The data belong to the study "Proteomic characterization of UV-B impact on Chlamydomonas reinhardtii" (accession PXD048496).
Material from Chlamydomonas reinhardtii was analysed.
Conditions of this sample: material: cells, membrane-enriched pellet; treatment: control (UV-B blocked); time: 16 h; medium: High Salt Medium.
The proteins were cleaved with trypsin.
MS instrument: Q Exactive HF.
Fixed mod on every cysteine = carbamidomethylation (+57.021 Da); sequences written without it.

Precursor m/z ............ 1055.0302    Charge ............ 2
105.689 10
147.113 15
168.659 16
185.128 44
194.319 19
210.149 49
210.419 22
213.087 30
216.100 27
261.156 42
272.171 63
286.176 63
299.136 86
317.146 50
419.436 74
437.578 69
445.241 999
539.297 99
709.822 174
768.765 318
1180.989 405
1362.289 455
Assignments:
147.11: y1
261.16: y2
445.24: y4
185.13: b2
286.18: b3
299.14: internal-PSN
317.15: internal-TSQ
Peptide matches: {"LATSQPDLSM(ox)ATGYVIPSNK": 0.90}
Mods: oxidation on M10 | Precursor mass error: -0.1 ppm | Share of listed intensity explained: 42% | Bond coverage: 5 of 19 | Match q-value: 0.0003 | Protein: Hydroxyproline-rich cell wall protein (CHLRE_16g693601v5, A0A2K3CSD6) | Protein positions: 59-78 | Protein's organism: Chlamydomonas reinhardtii | Measured neutral mass: 2108.046 Da | Order taken from the database: L1-A2, S4-I16, P17-S18